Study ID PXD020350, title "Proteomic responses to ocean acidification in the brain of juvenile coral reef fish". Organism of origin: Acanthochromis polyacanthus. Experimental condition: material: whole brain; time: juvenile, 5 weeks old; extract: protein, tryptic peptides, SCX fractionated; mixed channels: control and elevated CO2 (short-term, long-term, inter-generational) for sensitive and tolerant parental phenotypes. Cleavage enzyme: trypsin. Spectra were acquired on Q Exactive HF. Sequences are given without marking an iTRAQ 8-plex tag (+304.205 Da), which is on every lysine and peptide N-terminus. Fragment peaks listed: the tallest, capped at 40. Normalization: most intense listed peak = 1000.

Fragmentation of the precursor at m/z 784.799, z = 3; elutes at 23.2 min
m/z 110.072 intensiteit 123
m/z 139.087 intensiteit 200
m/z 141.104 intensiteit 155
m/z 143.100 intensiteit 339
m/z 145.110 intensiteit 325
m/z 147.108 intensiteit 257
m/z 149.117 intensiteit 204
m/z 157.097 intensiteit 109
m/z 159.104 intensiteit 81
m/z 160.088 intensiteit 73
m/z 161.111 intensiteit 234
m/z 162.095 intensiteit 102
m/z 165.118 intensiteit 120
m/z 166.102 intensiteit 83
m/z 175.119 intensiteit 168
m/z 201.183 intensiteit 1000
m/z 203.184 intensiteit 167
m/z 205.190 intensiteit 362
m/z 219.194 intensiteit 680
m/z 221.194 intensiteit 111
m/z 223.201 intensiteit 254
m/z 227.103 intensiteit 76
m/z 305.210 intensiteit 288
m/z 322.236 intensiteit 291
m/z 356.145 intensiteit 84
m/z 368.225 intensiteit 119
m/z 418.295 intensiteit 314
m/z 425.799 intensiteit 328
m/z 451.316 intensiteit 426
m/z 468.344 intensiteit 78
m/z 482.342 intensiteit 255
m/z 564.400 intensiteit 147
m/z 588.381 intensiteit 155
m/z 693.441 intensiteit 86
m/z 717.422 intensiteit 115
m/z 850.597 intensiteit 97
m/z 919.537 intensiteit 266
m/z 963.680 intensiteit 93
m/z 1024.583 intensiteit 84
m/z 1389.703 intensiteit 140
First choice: LKIPDEEPEELK (99%)
Formula: C85[13C]21H178N23[15N]3O32
Calculated monoisotopic mass: 2351.3716 Da
Backbone bonds with an ion: 8 of 11
Protein's organism: Acanthochromis polyacanthus
Observed mass: 2351.375 Da
Stretches of unproven order: P4-D5, P8-E9
Interpreted peaks:
m/z 110.072 intensiteit 123 = ?
m/z 139.087 intensiteit 200 = ?
m/z 141.104 intensiteit 155 = ?
m/z 143.100 intensiteit 339 = ?
m/z 145.110 intensiteit 325 = ?
m/z 147.108 intensiteit 257 = ?
m/z 149.117 intensiteit 204 = ?
m/z 157.097 intensiteit 109 = ?
m/z 159.104 intensiteit 81 = ?
m/z 160.088 intensiteit 73 = ?
m/z 161.111 intensiteit 234 = ?
m/z 162.095 intensiteit 102 = ?
m/z 165.118 intensiteit 120 = ?
m/z 166.102 intensiteit 83 = ?
m/z 175.119 intensiteit 168 = ?
m/z 201.183 intensiteit 1000 = ?
m/z 203.184 intensiteit 167 = ?
m/z 205.190 intensiteit 362 = ?
m/z 219.194 intensiteit 680 = ?
m/z 221.194 intensiteit 111 = ?
m/z 223.201 intensiteit 254 = ?
m/z 227.103 intensiteit 76 = ?
m/z 305.210 intensiteit 288 = whole tag
m/z 322.236 intensiteit 291 = ?
m/z 356.145 intensiteit 84 = internal EEP
m/z 368.225 intensiteit 119 = ?
m/z 418.295 intensiteit 314 = b1
m/z 425.799 intensiteit 328 = b2++
m/z 451.316 intensiteit 426 = y1
m/z 468.344 intensiteit 78 = ?
m/z 482.342 intensiteit 255 = b3++
m/z 564.400 intensiteit 147 = y2
m/z 588.381 intensiteit 155 = b5++
m/z 693.441 intensiteit 86 = y3
m/z 717.422 intensiteit 115 = b7++
m/z 850.597 intensiteit 97 = b2
m/z 919.537 intensiteit 266 = y5
m/z 963.680 intensiteit 93 = b3
m/z 1024.583 intensiteit 84 = ?
m/z 1389.703 intensiteit 140 = y9